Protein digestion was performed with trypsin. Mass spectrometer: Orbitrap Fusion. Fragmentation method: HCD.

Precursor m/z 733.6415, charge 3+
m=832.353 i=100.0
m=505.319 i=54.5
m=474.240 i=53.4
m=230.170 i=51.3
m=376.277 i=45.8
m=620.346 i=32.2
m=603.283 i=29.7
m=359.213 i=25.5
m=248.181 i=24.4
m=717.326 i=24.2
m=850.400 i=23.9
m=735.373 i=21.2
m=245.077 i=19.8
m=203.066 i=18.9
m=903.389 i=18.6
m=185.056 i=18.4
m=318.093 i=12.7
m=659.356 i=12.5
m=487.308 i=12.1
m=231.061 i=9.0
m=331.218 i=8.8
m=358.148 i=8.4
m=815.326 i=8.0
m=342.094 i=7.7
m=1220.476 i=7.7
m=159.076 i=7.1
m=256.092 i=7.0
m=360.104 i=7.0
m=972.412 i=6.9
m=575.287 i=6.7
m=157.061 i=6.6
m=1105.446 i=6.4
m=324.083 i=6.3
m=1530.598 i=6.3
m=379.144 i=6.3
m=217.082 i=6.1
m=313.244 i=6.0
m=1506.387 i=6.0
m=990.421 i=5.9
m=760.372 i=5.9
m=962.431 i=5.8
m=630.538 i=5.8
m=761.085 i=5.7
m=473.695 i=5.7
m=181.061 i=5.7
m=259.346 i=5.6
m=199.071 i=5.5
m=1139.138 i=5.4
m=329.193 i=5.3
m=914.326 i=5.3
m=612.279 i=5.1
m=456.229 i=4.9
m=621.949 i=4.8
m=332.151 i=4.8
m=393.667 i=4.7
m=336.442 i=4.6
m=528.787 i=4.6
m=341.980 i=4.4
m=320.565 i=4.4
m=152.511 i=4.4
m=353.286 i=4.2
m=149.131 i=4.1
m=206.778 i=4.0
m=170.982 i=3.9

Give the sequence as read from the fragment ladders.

The neutral mass is 2197.903 Da for the 3+ precursor at m/z 733.6415.

Start at 19.018 (water plus a proton) and follow the y series from the C-terminus:
y1 376.277: +357.259 = K(+229.16)
y2 505.319: +129.042 = E
y3 620.346: +115.027 = D
y4 735.373: +115.027 = D
y5 850.400: +115.027 = D
Gap from the last y ion to MH+: 1348.51 = a gap, left open

The b-ion series, read from the N-terminus, with a start of 1.007 (one proton):
b1 359.213: +358.206 = E with the terminal +229.16
b2 474.240: +115.027 = D
b3 603.283: +129.043 = E
b4 717.326: +114.043 = N
b5 832.353: +115.027 = D
b6 903.389: +71.036 = A
b7 990.421: +87.032 = S
b8 1105.446: +115.025 = D
b9 1220.476: +115.030 = D

Between the cleavages of b 1220.476 and y 850.400, by the precursor mass: 129.04 = E

Matched to (+229.16)-EDENDASDDEDDDEK(+229.16), 2197.902 Da calc.

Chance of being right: 99%
Assignments: 159.076 -> AS internal; 185.056 -> SD-18 internal; 203.066 -> SD internal; 217.082 -> DE-28 internal; 230.170 -> whole tag; 231.061 -> DD internal; 245.077 -> DE internal; 318.093 -> SDD internal; 331.218 -> a1; 342.094 -> DDE-18 internal; 359.213 -> b1; 360.104 -> DDE internal; 376.277 -> y1; 456.229 -> b2-18; 474.240 -> b2; 487.308 -> y2-18; 505.319 -> y2; 575.287 -> a3; 603.283 -> b3; 620.346 -> y3; 717.326 -> b4; 735.373 -> y4; 815.326 -> b5-17; 832.353 -> b5; 850.400 -> y5; 903.389 -> b6; 962.431 -> a7; 972.412 -> b7-18; 990.421 -> b7; 1105.446 -> b8; 1220.476 -> b9